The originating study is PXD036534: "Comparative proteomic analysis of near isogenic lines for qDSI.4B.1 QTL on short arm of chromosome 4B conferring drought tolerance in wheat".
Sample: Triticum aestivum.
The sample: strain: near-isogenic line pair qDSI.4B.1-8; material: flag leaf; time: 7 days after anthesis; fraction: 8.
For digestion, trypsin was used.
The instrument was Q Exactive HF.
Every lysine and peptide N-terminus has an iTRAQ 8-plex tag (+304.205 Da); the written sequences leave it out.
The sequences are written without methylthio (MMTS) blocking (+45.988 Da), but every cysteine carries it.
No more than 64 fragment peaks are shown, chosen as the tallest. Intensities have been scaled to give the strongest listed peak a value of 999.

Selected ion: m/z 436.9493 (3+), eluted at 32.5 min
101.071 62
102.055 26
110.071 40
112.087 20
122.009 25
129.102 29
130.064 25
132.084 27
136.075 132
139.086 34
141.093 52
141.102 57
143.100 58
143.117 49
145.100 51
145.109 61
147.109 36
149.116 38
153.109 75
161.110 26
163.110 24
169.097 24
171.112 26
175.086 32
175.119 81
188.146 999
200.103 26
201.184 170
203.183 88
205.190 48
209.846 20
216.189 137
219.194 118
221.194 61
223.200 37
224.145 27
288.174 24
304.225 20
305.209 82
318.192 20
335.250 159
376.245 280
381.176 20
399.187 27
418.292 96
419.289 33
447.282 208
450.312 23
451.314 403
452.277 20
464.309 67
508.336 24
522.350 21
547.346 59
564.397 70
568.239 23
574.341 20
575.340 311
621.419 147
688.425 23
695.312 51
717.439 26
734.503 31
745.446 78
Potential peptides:
* AAQLGLK [fairly high, 90%]
Modified residues: only the fixed ones
Elemental formula: C45[13C]14H105N15[15N]2O15
Calculated monoisotopic mass: 1307.8386 Da
Precursor mass error: -9.6 ppm
Explained intensity: 34%
Bonds covered: 6 of 6
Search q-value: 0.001
Observed mass: 1307.826 Da
Order not shown by the fragments: none
Fragment annotation:
451.314 y1
564.397 y2
621.419 y3
734.503 y4
376.245 b1
447.282 b2
575.340 b3
688.425 b4
745.446 b5
419.289 a2
547.346 a3
101.071 Imm-Q
305.209 intact tag